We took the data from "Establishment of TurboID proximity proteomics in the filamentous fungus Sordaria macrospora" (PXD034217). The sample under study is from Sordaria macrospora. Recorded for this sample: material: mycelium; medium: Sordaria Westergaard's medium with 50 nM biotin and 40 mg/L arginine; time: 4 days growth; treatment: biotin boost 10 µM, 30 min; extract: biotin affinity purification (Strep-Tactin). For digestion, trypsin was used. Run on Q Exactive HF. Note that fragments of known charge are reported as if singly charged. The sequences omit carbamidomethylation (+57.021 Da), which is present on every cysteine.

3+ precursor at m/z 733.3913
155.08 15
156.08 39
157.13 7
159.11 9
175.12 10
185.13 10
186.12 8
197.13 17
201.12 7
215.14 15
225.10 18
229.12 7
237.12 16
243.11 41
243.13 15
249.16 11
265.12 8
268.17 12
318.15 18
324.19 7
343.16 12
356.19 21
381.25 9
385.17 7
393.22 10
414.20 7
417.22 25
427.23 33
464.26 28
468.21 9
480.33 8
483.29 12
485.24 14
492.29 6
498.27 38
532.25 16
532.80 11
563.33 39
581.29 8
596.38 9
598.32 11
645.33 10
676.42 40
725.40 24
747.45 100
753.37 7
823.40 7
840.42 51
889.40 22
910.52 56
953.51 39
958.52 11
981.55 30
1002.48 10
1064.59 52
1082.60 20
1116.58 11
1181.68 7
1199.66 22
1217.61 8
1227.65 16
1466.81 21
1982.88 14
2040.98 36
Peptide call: ALAHAVLAYATYIDNLAALSH
Estimated probability: 99%
Modified residues: none | Explained intensity: 66% | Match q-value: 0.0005 | Termini: one end was not made by the enzyme
Fragment matches:
y1 156.08
a2 157.13
b2 185.13
LS internal 201.12
y2-H2O 225.10
ID internal 229.12
TY-CO internal 237.12
y2 243.11
TY internal 265.12
IDN internal 343.16
y3 356.19
b4 393.22
DNLA internal 414.20
y4 427.23
b5 464.26
y5 498.27
b11-H2O²⁺ 532.80
b6 563.33
b7 676.42
y7 725.40
b8 747.45
y14-NH3²⁺ 753.37
y8-NH3 823.40
y8 840.42
b9 910.52
y9 953.51
b10 981.55
b11-H2O 1064.59
b11 1082.60
y10 1116.58
y11 1217.61
b12-H2O 1227.65